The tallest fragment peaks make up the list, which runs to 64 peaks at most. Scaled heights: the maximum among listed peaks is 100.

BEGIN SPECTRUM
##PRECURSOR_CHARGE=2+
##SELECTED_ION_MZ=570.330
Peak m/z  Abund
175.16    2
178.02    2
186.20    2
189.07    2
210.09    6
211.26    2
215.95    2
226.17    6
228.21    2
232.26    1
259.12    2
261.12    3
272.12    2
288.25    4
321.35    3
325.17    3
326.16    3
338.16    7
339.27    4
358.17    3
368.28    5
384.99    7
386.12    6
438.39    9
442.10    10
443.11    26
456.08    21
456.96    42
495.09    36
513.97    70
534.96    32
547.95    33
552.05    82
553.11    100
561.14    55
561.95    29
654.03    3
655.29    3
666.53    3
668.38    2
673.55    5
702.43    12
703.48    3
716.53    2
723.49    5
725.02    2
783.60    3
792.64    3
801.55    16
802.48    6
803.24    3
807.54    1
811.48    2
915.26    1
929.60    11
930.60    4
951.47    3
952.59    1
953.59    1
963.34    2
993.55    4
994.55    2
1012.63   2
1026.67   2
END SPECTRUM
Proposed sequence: IPQVEVGNRK 0.99
Modified residues: none
Molecular formula: C49H86N16O15
Monoisotopic mass: 1138.6459 Da
Cleavages seen: 7 of 9
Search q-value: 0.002
Measured neutral mass: 1138.645 Da
Cleavage: one end was not made by the enzyme
Marked peaks:
702.43  y6
801.55  y7
929.60  y8
1026.67  y9
513.97  y9(2+)
339.27  b3
438.39  b4
666.53  b6
723.49  b7
993.55  b9
783.60  y7-H2O
321.35  b3-H2O
561.14  p-H2O(2+)
703.48  y6 isotope
802.48  y7 isotope
930.60  y8 isotope
994.55  b9 isotope

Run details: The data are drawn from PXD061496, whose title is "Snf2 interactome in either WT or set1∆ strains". Source species: Saccharomyces cerevisiae. Proteolysis: trypsin. These spectra were measured on Orbitrap Fusion. MS2 resolution: low (0.5 m/z tolerance).